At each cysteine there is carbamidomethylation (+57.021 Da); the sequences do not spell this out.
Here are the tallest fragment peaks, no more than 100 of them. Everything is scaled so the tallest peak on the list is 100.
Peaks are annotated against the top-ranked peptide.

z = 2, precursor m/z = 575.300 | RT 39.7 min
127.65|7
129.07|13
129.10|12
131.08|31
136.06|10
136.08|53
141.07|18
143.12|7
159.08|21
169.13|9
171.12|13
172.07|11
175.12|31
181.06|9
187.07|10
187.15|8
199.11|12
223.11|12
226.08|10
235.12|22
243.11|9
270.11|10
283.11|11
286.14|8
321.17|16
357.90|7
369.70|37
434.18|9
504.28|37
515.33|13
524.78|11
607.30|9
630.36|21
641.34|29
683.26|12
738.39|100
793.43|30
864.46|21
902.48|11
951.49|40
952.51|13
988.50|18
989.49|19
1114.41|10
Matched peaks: 175.12: y1 | 515.33: y5 | 630.36: y6 | 793.43: y7 | 864.46: y8 | 951.49: y9 | 524.78: y10(2+) | 199.11: b2 | 286.14: b3 | 171.12: a2 | 136.08: imm(Y)
Best match: TPSAYDVVAAR
Probability correct: 0.99
PTMs: none | Intensity explained: 31% | Bonds covered: 7 of 10 | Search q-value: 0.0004 | From protein: Protein ENHANCED DISEASE RESISTANCE 4 (EDR4, Q9FHK4) | Observed mass: 1148.585 Da | Order not shown by the fragments: V7-A10

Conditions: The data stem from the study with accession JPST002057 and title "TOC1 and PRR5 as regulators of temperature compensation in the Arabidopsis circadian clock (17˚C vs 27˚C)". This one is from Arabidopsis thaliana. Proteins were digested with trypsin. Instrument and fragmentation method: Orbitrap Exploris 480, HCD.